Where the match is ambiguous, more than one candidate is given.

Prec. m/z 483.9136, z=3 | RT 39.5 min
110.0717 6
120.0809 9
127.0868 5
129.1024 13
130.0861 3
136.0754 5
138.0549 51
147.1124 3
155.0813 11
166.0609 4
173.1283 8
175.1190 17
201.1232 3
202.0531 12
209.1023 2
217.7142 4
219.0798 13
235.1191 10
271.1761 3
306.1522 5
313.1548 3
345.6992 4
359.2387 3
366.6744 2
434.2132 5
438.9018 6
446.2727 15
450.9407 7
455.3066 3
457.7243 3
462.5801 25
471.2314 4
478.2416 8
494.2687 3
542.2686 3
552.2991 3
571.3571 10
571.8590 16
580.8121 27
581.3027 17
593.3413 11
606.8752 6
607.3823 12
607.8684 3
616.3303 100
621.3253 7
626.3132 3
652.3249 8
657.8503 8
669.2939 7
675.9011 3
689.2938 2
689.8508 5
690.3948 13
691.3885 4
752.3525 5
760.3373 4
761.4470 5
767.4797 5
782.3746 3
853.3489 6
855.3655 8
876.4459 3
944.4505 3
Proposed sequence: AM[Oxidation]AGARDAPFSALR, 99%
Modified residues: oxidation on M2; Calculated monoisotopic mass: 1448.7194 Da; Precursor mass error: -0.3 ppm; Intensity explained: 48%; Cleavages seen: 11 of 13; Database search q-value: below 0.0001; From protein: A-kinase anchoring protein 17A (Akap17a, A0AAA9WW07); Species: Mus musculus; Observed mass: 1448.719 Da; Stretches of unproven order: A5-R6, A12-L13
Fragment matches:
110.0717 6 unknown
120.0809 9 imm. F
127.0868 5 unknown
129.1024 13 unknown
130.0861 3 unknown
136.0754 5 unknown
138.0549 51 unknown
147.1124 3 unknown
155.0813 11 b2-CH4SO
166.0609 4 unknown
173.1283 8 unknown
175.1190 17 y1
201.1232 3 unknown
202.0531 12 unknown
209.1023 2 unknown
217.7142 4 unknown
219.0798 13 b2
235.1191 10 unknown
271.1761 3 y2-NH3
306.1522 5 unknown
313.1548 3 unknown
345.6992 4 y6++
359.2387 3 y3
366.6744 2 unknown
434.2132 5 unknown
438.9018 6 unknown
446.2727 15 y4
450.9407 7 unknown
455.3066 3 unknown
457.7243 3 unknown
462.5801 25 parent-CH4SO+++
471.2314 4 unknown
478.2416 8 parent-NH3+++
494.2687 3 unknown
542.2686 3 unknown
552.2991 3 y10++
571.3571 10 unknown
571.8590 16 unknown
580.8121 27 y11++
581.3027 17 unknown
593.3413 11 y5
606.8752 6 unknown
607.3823 12 unknown
607.8684 3 unknown
616.3303 100 y12++
621.3253 7 unknown
626.3132 3 unknown
652.3249 8 unknown
657.8503 8 y13-CH4SO++
669.2939 7 unknown
675.9011 3 unknown
689.2938 2 b7
689.8508 5 y13++
690.3948 13 y6
691.3885 4 unknown
752.3525 5 unknown
760.3373 4 b8
761.4470 5 unknown
767.4797 5 unknown
782.3746 3 unknown
853.3489 6 unknown
855.3655 8 unknown
876.4459 3 y8
944.4505 3 unknown

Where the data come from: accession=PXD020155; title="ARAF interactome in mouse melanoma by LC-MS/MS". The sample was sourced from Mus musculus. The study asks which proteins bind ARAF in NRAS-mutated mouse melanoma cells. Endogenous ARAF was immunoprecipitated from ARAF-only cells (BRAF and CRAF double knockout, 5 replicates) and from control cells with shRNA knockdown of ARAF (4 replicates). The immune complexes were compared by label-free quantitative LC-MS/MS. Sample conditions: strain: NRAS-mutated mouse melanoma cells; material: cultured melanoma cells; medium: HAM F-12 with 10% fetal bovine serum; extract: anti-ARAF immunoprecipitation, on-bead tryptic digest. The proteins had been digested by trypsin. Tandem mass spectra were obtained on Q Exactive HF-X by means of HCD fragmentation.